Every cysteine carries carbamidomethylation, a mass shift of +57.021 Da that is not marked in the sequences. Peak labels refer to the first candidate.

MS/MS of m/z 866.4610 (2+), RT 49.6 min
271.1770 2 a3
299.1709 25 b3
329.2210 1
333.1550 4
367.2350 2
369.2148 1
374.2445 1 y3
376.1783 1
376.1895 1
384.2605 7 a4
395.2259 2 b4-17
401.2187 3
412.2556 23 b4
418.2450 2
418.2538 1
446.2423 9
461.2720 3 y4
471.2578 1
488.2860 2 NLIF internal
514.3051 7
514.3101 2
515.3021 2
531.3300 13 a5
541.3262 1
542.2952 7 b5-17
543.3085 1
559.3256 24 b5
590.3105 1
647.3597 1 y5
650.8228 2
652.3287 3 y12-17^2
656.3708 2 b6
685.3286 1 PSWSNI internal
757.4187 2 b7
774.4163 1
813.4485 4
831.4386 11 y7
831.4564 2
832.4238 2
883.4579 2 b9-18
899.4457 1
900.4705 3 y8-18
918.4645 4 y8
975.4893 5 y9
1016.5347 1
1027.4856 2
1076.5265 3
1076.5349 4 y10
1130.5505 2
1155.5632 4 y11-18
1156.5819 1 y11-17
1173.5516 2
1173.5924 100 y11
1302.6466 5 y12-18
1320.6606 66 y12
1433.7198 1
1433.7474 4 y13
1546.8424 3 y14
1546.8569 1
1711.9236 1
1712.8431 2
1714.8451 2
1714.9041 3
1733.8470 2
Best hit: ANLIFPTGSPSWSNIK
ID confidence: 99%
Other candidates: none found
Modified residues: none | Monoisotopic mass: 1730.8992 Da | Mass error: +4.8 ppm | Matched intensity: 81% | Bonds covered: 11 of 15 | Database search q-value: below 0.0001 | Observed mass: 1730.907 Da | Stretches of unproven order: A1-N2, P10-S11, N14-K16

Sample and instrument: The sample was prepared from Chryseobacterium nematophagum. Sample details: material: culture supernatant (secreted proteins); genotype: wild type; time: overnight culture; extract: TCA precipitation. The protease here was trypsin. MS/MS acquired on timsTOF HT.